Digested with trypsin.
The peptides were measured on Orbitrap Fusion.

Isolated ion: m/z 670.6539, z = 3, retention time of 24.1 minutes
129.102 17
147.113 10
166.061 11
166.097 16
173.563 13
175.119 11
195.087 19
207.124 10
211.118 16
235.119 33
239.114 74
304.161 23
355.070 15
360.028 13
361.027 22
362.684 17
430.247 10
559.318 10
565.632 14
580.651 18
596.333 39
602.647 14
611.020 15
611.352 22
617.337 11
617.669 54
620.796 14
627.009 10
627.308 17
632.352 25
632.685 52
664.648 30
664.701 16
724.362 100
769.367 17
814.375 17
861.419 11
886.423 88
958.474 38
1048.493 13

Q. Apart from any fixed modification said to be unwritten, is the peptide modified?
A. Modifications to report: none.

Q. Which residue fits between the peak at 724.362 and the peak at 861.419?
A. The interval measures 137.057 and matches histidine (H), residue mass 137.059.

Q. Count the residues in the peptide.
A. It has 17 residues.

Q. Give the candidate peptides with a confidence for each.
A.
* HTPHAYHAHPHPPPEER, 99%

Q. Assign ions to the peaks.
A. 724.362 (y6), 886.423 (y15++), 239.114 (b2), 958.474 (y8), 235.119 (internal PH), 664.648 (parent-H2O+++), 304.161 (y2), 362.684 (y6++), 769.367 (y13++), 627.308 (y5), 211.118 (a2), 175.119 (y1), 861.419 (y7), 207.124 (internal PH-CO)

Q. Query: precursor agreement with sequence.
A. Theoretical m/z = 670.6541, thus error = -0.3 ppm.

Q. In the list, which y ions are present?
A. y1, y2, y5, y6, y7, y8, y13 and y15.